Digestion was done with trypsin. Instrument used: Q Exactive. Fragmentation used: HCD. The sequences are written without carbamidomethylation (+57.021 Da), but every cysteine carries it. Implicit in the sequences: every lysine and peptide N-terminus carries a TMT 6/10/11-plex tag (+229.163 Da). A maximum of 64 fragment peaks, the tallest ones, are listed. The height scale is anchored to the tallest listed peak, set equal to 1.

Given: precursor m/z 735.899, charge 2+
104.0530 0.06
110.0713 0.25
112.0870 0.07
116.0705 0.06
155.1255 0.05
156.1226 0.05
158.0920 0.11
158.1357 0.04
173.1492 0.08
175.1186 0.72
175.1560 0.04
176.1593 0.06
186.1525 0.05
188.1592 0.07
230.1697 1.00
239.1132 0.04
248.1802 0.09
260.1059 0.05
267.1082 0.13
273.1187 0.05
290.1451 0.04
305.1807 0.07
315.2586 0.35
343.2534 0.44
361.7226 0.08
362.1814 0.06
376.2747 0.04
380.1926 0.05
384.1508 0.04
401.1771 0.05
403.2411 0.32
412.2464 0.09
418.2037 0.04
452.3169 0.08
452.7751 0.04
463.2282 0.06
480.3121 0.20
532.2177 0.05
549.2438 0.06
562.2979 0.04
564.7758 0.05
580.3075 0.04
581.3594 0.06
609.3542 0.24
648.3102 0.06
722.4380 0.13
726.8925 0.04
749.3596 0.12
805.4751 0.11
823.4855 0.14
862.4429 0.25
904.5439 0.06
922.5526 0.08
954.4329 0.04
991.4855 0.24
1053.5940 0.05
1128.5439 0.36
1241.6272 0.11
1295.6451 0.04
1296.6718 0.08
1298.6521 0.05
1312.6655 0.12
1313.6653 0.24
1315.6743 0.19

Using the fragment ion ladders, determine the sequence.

The neutral mass of the precursor (m/z 735.899, 2+) is 1469.783 Da.

Starting from water plus a proton (19.018), the y series reads from the C-terminus:
y1 175.1186: +156.1008 = R
y2 290.1451: +115.0265 = D
y3 418.2037: +128.0586 = Q
y4 549.2438: +131.0401 = M
y5 648.3102: +99.0664 = V
y6 749.3596: +101.0494 = T
y7 862.4429: +113.0833 = L/I
y8 991.4855: +129.0426 = E
y9 1128.5439: +137.0584 = H
Gap between the last y ion and the whole peptide (MH+): 342.25 = L/I with the terminal +229.16

We read the b series from the N-terminus, starting from a proton (1.007):
b1 343.2534: +342.2461 = L/I with the terminal +229.16
b2 480.3121: +137.0587 = H
b3 609.3542: +129.0421 = E
b4 722.4380: +113.0838 = L/I
b5 823.4855: +101.0475 = T
b6 922.5526: +99.0671 = V
b7 1053.5940: +131.0414 = M
b9 1296.6718: +243.0778 = a gap consistent with D + Q, or E + N
Last b -> MH+ - H2O (whole peptide): 156.11 = R

Peptide matched to the spectrum: LHELTVMQDR, computed mass 1469.786 Da. Caveat: nothing in these steps tells L from I.

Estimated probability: 99%
Peaks accounted for:
- 104.0530: Imm-M
- 110.0713: Imm-H
- 112.0870: Imm-R-NH3
- 158.0920: y(1)-NH3
- 175.1186: y(1)
- 230.1697: whole tag
- 239.1132: int(HE-CO)
- 260.1059: int(MQ)
- 267.1082: int(HE)
- 273.1187: y(2)-NH3
- 290.1451: y(2)
- 315.2586: a(1)
- 343.2534: b(1)
- 362.1814: int(HEL-H2O)
- 380.1926: int(HEL)
- 401.1771: y(3)-NH3
- 403.2411: b(5)-H2O^2
- 412.2464: b(5)^2
- 418.2037: y(3)
- 452.3169: a(2)
- 452.7751: b(6)-H2O^2
- 480.3121: b(2)
- 532.2177: y(4)-NH3
- 549.2438: y(4)
- 564.7758: y(9)^2
- 581.3594: a(3)
- 609.3542: b(3)
- 648.3102: y(5)
- 722.4380: b(4)
- 726.8925: precursor-H2O^2
- 749.3596: y(6)
- 805.4751: b(5)-H2O
- 823.4855: b(5)
- 862.4429: y(7)
- 904.5439: b(6)-H2O
- 922.5526: b(6)
- 991.4855: y(8)
- 1053.5940: b(7)
- 1128.5439: y(9)
- 1296.6718: b(9)